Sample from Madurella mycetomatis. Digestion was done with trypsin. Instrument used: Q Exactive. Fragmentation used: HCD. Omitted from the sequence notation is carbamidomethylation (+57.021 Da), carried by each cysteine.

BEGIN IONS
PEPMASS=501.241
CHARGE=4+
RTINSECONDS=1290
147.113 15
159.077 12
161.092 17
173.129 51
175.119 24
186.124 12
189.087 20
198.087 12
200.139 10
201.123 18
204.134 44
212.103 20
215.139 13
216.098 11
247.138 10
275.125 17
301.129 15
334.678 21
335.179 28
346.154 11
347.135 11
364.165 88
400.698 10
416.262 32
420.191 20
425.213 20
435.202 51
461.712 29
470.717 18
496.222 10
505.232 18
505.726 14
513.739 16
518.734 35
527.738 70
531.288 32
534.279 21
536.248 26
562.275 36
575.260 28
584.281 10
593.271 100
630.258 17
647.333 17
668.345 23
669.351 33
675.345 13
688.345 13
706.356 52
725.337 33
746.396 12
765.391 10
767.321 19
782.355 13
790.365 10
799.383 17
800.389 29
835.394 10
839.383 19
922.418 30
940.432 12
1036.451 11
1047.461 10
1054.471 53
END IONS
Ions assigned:
y1 +K: 147.113
y2 +G: 204.134
y3 +C: 364.165
y4 +A: 435.202
y5 +T: 536.248
y6 +G: 593.271
y7 +L: 706.356
y8 +E: 835.394
b2 +TS: 189.087
b4 +VH: 425.213
b5 +H: 562.275
b6 +Y: 725.337
b7 +G: 782.355
b8 +G: 839.383
b8(2+): 420.191
b9 +T: 940.432
b9(2+): 470.717
b10 +N: 1054.471
b10(2+): 527.738
b11(2+) +I: 584.281
y2-H2O: 186.124
y3-H2O: 346.154
y3-NH3: 347.135
y6-H2O: 575.260
y7-H2O: 688.345
b9-H2O: 922.418
b9-H2O(2+): 461.712
b10-H2O: 1036.451
b10-H2O(2+): 518.734
a2: 161.092
a5: 534.279
internal GT: 159.077
internal TN-H2O: 198.087
internal TN: 216.098
internal HH: 275.125
internal HY: 301.129
Proposed peptide: TSVHHYGGTNIELGTACGK 0.99
Modifications: only the fixed ones | Calculated mass: 2000.9374 Da | Intensity explained: 65% | Bond coverage: 16 of 18 | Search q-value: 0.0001 | From protein: Ribosomal protein eL8/eL30/eS12/Gadd45 domain-containing protein (MMYC01_205612, A0A175W1D9) | Residues: 68-86 | Measured neutral mass: 2000.935 Da | Order not shown by the fragments: T1-S2, V3-H4